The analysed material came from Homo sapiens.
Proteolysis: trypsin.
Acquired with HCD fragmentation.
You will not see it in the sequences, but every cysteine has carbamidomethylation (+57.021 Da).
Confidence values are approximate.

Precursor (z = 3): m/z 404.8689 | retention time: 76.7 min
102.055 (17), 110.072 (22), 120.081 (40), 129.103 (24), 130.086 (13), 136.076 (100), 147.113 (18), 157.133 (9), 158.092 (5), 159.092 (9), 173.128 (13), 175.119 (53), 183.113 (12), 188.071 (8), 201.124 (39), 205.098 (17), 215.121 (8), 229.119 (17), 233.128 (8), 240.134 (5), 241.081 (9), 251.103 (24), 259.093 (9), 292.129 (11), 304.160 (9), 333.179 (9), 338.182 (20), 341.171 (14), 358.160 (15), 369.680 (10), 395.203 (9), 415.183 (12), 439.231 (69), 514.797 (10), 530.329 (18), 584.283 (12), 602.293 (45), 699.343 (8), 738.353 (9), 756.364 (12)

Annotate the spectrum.
136.076 immonium Y | 439.231 y3 | 175.119 y1 | 602.293 y4 | 201.124 a2 | 338.182 y2 | 229.119 b2 | 102.055 immonium E | 358.160 b3 | 341.171 y5-H2O^2+ | 756.364 y6 | 415.183 internal EEVG | 584.283 y4-H2O | 369.680 y6-H2O^2+ | 259.093 internal EE | 241.081 internal EE-H2O | 738.353 y6-H2O | 699.343 y5 | 158.092 y1-NH3

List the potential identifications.
VEEVGPYTYR
Reliability: secure, 99%

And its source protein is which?
Lysosome membrane protein 2 (SCARB2, Q14108), residues 83 to 92.

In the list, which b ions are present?
b2 and b3.